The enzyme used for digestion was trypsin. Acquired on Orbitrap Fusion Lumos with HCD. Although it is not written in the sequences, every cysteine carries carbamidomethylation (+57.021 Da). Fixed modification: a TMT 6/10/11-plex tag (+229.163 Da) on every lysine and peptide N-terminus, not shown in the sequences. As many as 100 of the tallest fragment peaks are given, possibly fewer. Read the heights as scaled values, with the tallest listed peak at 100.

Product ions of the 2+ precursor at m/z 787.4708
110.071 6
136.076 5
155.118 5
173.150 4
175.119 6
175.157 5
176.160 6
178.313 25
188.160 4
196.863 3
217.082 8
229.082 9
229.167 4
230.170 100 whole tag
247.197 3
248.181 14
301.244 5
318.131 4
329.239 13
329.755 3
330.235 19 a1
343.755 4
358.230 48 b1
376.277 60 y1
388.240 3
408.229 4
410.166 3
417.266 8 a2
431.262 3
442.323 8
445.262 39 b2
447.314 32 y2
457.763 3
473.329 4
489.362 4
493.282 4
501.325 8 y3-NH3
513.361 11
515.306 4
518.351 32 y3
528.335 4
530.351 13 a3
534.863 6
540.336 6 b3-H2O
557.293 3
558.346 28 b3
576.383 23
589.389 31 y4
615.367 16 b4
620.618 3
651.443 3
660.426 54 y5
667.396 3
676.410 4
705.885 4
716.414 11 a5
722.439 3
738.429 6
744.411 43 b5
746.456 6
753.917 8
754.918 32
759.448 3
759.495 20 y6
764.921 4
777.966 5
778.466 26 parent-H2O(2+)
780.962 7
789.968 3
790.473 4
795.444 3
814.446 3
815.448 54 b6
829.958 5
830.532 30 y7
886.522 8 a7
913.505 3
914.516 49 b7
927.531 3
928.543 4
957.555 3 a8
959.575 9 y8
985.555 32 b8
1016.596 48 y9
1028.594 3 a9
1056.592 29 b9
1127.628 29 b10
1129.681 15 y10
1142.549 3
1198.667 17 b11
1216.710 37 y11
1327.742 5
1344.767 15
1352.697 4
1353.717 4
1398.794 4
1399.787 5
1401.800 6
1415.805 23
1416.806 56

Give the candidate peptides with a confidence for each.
{"QSLGEAVAAAAK": "99%"}